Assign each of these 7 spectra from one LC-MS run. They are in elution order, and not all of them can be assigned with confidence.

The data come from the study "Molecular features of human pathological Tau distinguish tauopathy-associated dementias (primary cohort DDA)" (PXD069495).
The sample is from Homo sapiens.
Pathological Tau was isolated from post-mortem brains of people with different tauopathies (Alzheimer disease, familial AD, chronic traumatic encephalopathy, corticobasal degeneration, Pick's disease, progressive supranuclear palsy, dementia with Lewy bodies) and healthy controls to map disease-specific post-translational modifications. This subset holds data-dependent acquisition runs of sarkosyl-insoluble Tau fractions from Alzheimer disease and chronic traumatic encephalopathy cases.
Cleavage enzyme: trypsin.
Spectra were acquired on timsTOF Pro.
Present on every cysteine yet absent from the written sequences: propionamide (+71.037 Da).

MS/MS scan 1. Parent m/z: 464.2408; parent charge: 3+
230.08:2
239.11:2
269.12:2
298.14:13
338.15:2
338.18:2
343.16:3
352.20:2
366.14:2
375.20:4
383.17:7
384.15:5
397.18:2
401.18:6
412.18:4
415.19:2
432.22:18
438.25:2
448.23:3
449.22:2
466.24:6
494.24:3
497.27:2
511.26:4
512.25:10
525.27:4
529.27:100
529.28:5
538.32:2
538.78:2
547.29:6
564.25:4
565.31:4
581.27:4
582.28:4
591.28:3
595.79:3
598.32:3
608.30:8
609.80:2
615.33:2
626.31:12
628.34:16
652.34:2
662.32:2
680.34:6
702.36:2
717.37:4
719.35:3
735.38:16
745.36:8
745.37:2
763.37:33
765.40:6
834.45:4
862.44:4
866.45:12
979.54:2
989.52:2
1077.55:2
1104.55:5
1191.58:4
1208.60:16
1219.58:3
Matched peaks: none
Suggested sequence: no peptide assigned

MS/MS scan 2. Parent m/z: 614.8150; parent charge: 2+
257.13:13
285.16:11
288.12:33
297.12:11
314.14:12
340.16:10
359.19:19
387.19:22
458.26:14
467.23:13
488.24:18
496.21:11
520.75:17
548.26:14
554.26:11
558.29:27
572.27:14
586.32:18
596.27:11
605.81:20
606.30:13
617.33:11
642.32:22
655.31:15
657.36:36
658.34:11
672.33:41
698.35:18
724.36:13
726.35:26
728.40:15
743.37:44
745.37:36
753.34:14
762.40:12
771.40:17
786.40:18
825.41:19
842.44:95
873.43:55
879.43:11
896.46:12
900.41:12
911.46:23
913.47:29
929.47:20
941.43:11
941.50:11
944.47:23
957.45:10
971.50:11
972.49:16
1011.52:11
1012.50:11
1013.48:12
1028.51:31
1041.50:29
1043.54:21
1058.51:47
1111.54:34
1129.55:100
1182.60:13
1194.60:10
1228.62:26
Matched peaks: none
Suggested sequence: not identified

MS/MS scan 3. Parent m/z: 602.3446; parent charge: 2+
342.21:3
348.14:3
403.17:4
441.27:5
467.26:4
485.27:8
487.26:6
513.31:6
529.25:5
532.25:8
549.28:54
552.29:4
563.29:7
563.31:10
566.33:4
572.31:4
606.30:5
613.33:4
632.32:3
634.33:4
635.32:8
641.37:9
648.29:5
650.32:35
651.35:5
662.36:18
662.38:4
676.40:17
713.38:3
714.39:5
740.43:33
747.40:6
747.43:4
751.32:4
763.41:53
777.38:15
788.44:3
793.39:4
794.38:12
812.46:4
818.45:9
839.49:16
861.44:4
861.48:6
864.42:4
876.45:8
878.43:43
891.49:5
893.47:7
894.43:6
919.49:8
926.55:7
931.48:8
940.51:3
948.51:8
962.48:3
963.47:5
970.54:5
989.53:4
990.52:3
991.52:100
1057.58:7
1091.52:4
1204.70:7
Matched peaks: 441.27 -> b4; 487.26 -> y8-H2O(2+); 532.25 -> y4-NH3; 549.28 -> y4; 650.32 -> y5; 763.41 -> y6; 878.43 -> y7; 991.52 -> y8
Suggested sequence: VILDLTPNYR
P(correct): 0.95
Molecular formula: C55H90N14O16
Backbone bonds with an ion: 5 of 9
From protein: Amino acid transporter heavy chain SLC3A2 (SLC3A2, P08195)
Position in protein: 304-313

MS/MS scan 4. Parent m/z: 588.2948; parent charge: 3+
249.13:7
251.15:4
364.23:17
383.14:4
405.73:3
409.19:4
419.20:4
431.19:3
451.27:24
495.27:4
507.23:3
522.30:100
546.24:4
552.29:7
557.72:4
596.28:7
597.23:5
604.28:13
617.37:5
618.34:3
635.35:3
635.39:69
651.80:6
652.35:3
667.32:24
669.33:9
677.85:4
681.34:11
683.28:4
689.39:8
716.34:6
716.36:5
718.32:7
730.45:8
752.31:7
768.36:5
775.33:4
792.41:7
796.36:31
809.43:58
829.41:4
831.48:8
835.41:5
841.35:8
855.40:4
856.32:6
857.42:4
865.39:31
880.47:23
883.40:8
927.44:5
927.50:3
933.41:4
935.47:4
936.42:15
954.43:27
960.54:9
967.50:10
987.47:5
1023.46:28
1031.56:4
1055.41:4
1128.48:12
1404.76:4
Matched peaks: none
Suggested sequence: no reliable match

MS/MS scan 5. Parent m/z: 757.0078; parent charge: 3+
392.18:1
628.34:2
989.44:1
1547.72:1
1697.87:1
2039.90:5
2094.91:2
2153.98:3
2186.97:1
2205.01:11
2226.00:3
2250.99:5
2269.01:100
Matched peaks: none
Suggested sequence: no reliable match

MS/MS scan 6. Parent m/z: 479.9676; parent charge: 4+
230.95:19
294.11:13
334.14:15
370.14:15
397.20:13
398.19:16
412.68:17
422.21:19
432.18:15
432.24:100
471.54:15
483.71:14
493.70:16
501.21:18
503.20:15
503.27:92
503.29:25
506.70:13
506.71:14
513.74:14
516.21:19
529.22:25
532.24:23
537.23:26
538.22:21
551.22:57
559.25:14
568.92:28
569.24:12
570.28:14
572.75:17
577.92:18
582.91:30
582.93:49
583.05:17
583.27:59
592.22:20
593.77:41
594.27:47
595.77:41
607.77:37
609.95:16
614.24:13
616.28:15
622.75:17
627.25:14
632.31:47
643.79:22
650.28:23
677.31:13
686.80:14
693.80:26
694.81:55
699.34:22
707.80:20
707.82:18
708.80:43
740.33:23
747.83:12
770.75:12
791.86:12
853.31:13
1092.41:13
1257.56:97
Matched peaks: none
Suggested sequence: not identified

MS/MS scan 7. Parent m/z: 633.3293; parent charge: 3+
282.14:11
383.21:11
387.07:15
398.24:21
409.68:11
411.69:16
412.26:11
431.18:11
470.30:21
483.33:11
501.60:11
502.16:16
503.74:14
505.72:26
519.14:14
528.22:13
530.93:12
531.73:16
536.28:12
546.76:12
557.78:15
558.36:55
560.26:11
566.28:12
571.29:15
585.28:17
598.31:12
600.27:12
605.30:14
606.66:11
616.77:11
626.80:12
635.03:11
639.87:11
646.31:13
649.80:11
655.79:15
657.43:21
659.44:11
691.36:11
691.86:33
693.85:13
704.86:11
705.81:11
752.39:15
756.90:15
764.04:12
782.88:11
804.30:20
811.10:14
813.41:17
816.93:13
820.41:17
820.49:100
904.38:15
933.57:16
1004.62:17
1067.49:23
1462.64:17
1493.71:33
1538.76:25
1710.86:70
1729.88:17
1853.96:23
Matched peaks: none
Suggested sequence: no confident match